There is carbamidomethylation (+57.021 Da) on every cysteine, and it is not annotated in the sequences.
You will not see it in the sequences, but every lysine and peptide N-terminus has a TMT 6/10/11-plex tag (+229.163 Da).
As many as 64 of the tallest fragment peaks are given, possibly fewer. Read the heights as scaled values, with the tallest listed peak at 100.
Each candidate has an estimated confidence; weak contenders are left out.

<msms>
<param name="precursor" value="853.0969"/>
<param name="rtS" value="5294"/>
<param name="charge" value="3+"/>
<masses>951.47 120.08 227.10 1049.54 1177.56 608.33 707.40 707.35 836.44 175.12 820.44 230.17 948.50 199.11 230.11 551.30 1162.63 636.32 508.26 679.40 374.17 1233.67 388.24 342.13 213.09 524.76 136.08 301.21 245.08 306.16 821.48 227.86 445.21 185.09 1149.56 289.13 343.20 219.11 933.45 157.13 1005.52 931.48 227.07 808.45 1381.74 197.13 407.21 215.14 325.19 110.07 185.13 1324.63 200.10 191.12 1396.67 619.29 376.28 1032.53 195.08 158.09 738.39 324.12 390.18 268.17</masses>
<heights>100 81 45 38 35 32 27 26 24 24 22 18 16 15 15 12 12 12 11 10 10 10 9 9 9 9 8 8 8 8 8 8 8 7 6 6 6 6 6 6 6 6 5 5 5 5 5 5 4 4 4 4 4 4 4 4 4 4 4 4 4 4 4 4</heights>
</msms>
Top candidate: ASYGVEDPEFAITQLAQTTMR
How sure: firm, 99%
Mods: only the fixed ones | Chemical formula: C109[13C]4H178N27[15N]O37S | Calculated mass: 2556.2733 Da | Precursor mass error: -1.7 ppm | Matched intensity: 93% | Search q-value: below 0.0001 | Species: Drosophila melanogaster | Precursor neutral mass: 2556.269 Da
Peak assignments: 120.08 Imm-F, 136.08 Imm-Y, 157.13 int(AI-CO), 158.09 y1-NH3+, 175.12 y1+, 185.09 int(DP-CO), 185.13 int(AI), 191.12 int(FA-CO), 197.13 int(IT-H2O), 199.11 int(PE-CO), 200.10 int(AQ), 213.09 int(DP), 215.14 int(IT), 219.11 int(FA), 227.07 int(ED-H2O), 227.10 int(PE), 230.11 int(TQ), 230.17 cleaved tag, 245.08 int(ED), 289.13 y2-NH3+, 301.21 b1+, 306.16 y2+, 324.12 int(EDP-H2O), 325.19 int(ITQ-H2O), 342.13 int(EDP), 343.20 int(ITQ), 374.17 int(PEF), 388.24 b2+, 390.18 y3-NH3+, 407.21 y3+, 445.21 int(PEFA), 508.26 y4+, 551.30 b3+, 608.33 b4+, 619.29 y5-NH3+, 636.32 y5+, 679.40 a5+, 707.35 y6+, 707.40 b5+, 808.45 a6+, 820.44 y7+, 836.44 b6+, 931.48 y8-NH3+, 933.45 b7-H2O+, 948.50 y8+, 951.47 b7+, 1032.53 y9-NH3+, 1049.54 y9+, 1149.56 a9+, 1162.63 y10+, 1177.56 b9+, 1233.67 y11+, 1324.63 b10+

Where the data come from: Species: Drosophila melanogaster. iPOND (isolation of proteins on nascent DNA) coupled to TMT quantitative proteomics was used to identify replication fork-associated proteins in post-MZT Drosophila embryos and cultured S2 cells. EdU pulse-labelled samples were compared with thymidine chase controls across biological replicates multiplexed in one TMT experiment per system. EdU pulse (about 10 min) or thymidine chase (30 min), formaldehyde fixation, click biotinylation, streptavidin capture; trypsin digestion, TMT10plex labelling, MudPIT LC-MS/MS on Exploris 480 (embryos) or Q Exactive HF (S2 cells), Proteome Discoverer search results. The digestion used trypsin. Precursors were fragmented using HCD.